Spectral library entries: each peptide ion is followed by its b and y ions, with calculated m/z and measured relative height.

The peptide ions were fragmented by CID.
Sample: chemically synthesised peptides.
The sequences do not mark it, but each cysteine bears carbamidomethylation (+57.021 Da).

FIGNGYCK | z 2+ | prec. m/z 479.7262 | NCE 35
147.113;5 = y1+
261.160;21 = b2+
264.118;8 = y4++
307.143;1 = y2+
318.181;2 = b3+
321.139;1 = y5++
349.650;1 = y6++
406.192;5 = y7++
432.224;4 = b4+
489.246;1 = b5+
527.228;5 = y4+
641.271;4 = y5+
652.309;1 = b6+
698.293;100 = y6+
811.377;11 = y7+
812.340;4 = b7+

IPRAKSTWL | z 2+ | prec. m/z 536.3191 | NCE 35
211.144;1 = b2+
283.692;1 = b5++
318.181;11 = y2+
327.208;1 = b6++
353.200;1 = y6++
367.245;4 = b3+
377.732;2 = b7++
419.229;2 = y3+
431.251;6 = y7++
438.282;3 = b4+
470.772;60 = b8++
479.777;100 = y8++
506.261;2 = y4+
566.377;22 = b5+
634.356;1 = y5+
653.409;6 = b6+
705.393;3 = y6+
754.457;15 = b7+
861.494;2 = y7+
940.536;3 = b8+
958.547;5 = y8+

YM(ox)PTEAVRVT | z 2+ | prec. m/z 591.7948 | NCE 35
219.134;2 = y2+
311.106;27 = b2+
375.235;5 = y3+
388.219;1 = y7++
408.159;1 = b3+
436.745;9 = y8++
474.303;2 = y4+
482.731;2 = b8++
509.206;1 = b4+
510.263;2 = y9++
532.266;12 = b9++
545.341;3 = y5+
638.249;1 = b5+
674.383;3 = y6+
709.286;1 = b6+
775.431;1 = y7+
808.355;3 = b7+
872.484;100 = y8+
964.456;1 = b8+
1019.519;1 = y9+
1063.524;1 = b9+

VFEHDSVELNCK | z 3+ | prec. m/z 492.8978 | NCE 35
147.113;1 = y1+
154.075;1 = y2++
211.097;1 = y3++
247.144;10 = b2+
257.126;1 = b4++
267.639;12 = y4++
307.143;6 = y2+
314.640;18 = b5++
332.160;12 = y5++
358.156;6 = b6++
376.187;2 = b3+
381.694;7 = y6++
407.690;27 = b7++
421.186;49 = y3+
425.210;1 = y7++
472.211;39 = b8++
513.246;2 = b4+
528.753;20 = b9++
534.270;81 = y4+
551.253;2 = y9++
585.775;2 = b10++
615.775;70 = y10++
628.273;3 = b5+
663.313;100 = y5+
689.309;33 = y11++
715.305;24 = b6+
762.381;4 = y6+
814.373;28 = b7+
849.413;2 = y7+
943.416;12 = b8+
964.440;1 = y8+
1056.500;1 = b9+
1170.543;1 = b10+

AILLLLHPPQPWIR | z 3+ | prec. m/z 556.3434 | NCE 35
175.119;1 = y1+
185.128;6 = b2+
286.171;20 = y4++
288.203;1 = y2+
298.213;10 = b3+
350.200;1 = y5++
387.765;1 = b7++
411.297;9 = b4+
436.292;1 = b8++
447.253;21 = y7++
474.282;1 = y3+
484.818;1 = b9++
515.783;17 = y8++
524.381;16 = b5+
548.847;2 = b10++
571.335;4 = y4+
572.325;39 = y9++
597.374;1 = b11++
628.867;30 = y10++
637.465;6 = b6+
685.409;41 = y11++
699.394;1 = y5+
741.951;100 = y12++
746.956;1 = b13++
774.524;7 = b7+
796.446;1 = y6+
798.493;1 = y13++
871.576;1 = b8+
893.499;3 = y7+
968.629;1 = b9+
1096.688;1 = b10+